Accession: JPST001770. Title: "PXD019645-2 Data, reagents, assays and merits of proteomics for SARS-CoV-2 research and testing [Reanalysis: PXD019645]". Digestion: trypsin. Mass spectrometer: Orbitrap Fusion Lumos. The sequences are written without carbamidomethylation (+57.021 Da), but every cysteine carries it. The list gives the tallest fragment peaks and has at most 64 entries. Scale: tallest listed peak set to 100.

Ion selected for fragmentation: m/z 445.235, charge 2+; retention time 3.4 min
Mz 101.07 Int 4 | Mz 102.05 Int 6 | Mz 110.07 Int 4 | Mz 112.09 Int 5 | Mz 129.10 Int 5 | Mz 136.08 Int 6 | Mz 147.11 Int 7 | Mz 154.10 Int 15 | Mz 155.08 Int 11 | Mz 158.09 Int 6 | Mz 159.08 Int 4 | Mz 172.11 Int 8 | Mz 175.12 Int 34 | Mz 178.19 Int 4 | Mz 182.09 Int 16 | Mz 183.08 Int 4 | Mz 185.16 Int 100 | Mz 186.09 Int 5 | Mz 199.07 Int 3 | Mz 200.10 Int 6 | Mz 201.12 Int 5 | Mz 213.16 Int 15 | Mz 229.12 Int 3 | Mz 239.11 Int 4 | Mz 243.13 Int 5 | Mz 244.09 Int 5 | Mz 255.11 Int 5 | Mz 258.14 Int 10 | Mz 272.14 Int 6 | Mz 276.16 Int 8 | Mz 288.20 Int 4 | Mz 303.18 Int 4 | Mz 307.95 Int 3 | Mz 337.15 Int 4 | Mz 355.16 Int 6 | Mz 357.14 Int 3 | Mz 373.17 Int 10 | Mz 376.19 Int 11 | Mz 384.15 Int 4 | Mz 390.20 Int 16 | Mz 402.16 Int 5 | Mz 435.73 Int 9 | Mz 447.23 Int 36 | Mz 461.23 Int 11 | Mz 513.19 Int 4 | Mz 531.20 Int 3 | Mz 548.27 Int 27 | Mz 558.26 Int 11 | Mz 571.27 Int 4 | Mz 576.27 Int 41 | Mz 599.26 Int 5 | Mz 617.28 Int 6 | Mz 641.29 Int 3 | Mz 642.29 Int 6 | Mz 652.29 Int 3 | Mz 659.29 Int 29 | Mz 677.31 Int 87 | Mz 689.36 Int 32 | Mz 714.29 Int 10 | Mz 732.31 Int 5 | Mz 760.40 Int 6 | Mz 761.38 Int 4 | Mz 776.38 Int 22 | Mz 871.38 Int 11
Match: LVESANEK (confident, 99%)
Formula: C37H64N10O15; Monoisotopic mass: 888.4553 Da; Matched intensity: 51%; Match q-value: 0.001
What each peak is: imm E 102.05 | y1-18 129.10 | y1 147.11 | int. AN-28 158.09 | int. SA 159.08 | a2 185.16 | int. AN 186.09 | int. VE-28 201.12 | b2 213.16 | int. VE 229.12 | int. NE 244.09 | y2-18 258.14 | y2 276.16 | y3-17 373.17 | y3 390.20 | int. ESAN 402.16 | y4 461.23 | y5 548.27 | y6-18 659.29 | y6 677.31 | y7 776.38